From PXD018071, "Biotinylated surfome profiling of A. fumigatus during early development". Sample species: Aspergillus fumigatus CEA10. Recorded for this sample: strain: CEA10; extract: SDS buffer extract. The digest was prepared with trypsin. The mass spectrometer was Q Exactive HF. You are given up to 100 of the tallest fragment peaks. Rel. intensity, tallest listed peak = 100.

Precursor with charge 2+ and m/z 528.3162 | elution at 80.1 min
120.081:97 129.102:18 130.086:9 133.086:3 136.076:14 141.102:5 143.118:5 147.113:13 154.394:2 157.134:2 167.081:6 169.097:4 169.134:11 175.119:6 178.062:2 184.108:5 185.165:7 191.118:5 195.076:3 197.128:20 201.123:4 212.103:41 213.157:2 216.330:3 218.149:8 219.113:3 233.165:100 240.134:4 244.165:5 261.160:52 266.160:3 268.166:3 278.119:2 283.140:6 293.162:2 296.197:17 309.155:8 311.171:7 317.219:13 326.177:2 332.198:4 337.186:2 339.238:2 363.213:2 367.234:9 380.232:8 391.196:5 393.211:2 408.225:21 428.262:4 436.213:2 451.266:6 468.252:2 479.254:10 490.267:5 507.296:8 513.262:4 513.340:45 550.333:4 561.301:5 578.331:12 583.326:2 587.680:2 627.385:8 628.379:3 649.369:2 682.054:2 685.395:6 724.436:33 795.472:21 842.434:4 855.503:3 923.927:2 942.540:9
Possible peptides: {"IFAPNPVVAK": "99%"}
Modifications: none
Elemental formula: C51H82N12O12
Error: +0.3 ppm
Bonds covered: 8 of 9
From protein: 60S ribosomal protein L20 (RPL20A, A0A229WC99)
Location: 29-38
Taxon: Aspergillus fumigatus
Assigned peaks: 120.081 = imm(F) | 129.102 = y1-H2O | 130.086 = y1-NH3 | 141.102 = internal AP-CO | 147.113 = y1 | 169.097 = internal AP | 169.134 = internal PV-CO | 184.108 = internal PN-CO | 191.118 = internal FA-CO | 197.128 = internal PV | 201.123 = y2-NH3 | 212.103 = internal PN | 218.149 = y2 | 219.113 = internal FA | 233.165 = a2 | 261.160 = b2 | 283.140 = internal APN | 296.197 = internal PVV | 309.155 = internal PNP | 311.171 = internal NPV | 317.219 = y3 | 332.198 = b3 | 367.234 = internal PVVA | 408.225 = internal PNPV | 507.296 = internal PNPVV | 513.340 = y5 | 578.331 = internal PNPVVA | 627.385 = y6 | 724.436 = y7 | 795.472 = y8 | 942.540 = y9